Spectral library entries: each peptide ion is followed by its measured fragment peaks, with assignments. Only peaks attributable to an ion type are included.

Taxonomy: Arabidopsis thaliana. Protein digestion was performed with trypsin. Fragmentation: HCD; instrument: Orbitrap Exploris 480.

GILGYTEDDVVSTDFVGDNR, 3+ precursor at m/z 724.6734
120.079 [52] = immonium F
136.074 [15] = immonium Y
143.116 [52] = a2
171.074 [14] = int ST-H2O
171.111 [30] = b2
175.117 [10] = y1
189.085 [9] = int ST
217.079 [8] = int TD
231.095 [8] = int TE
272.129 [11] = y5-NH3 2+
284.194 [10] = b3
286.100 [15] = int STD-H2O
289.157 [100] = y2
304.109 [13] = int STD
341.214 [9] = b4
404.182 [9] = y3
444.180 [7] = y4-NH3
461.206 [98] = y4
476.279 [14] = a5
504.272 [8] = b5
560.274 [63] = y5
707.336 [70] = y6
822.361 [49] = y7
923.408 [29] = y8
964.414 [18] = b9
992.424 [9] = y9-H2O
1010.438 [81] = y9
1045.461 [11] = b10-H2O
1063.471 [14] = b10
1109.501 [25] = y10
Match confidence: 99%

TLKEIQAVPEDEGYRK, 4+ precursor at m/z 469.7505
129.100 [33] = y1-H2O
136.074 [8] = immonium Y
187.142 [36] = a2
215.136 [9] = b2
331.822 [9] = y8 3+
342.124 [13] = int PED
454.261 [8] = b4-H2O
472.271 [8] = b4
497.227 [100] = y8 2+
523.290 [19] = y4
585.356 [8] = b5
652.334 [19] = y5
767.354 [35] = y6
784.444 [11] = b7
896.398 [29] = y7
993.448 [25] = y8
Match confidence: 99%